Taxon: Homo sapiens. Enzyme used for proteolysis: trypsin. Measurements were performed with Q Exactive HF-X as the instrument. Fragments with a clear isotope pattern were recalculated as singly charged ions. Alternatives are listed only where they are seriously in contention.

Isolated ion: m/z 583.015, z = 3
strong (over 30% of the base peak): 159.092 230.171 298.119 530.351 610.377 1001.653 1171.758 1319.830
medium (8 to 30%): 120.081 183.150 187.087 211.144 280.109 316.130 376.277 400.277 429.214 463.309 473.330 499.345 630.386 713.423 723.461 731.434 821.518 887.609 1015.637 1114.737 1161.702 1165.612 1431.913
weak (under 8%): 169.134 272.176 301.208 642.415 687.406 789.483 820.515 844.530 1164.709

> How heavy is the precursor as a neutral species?
It is 1746.023 Da, since (m/z − 1.00728) × 3 gives that value.

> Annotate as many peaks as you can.
120.081 imm F, 159.092 imm W, 230.171 intact tag, 298.119 b2-H2O, 316.130 b2, 376.277 y1, 429.214 b3, 473.330 y2, 530.351 y3, 642.415 int(GINK(tmt)), 887.609 y4, 1001.653 y5, 1114.737 y6, 1171.758 y7, 1431.913 y9

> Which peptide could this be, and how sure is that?
(ac)-SWLFGINK(tmt)GPK(tmt) (99%)

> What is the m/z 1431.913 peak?
The identity of the m/z 1431.913 peak is y9: the last 9 residues (LFGINKGPK), charge 1+.

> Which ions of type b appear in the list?
b2 and b3.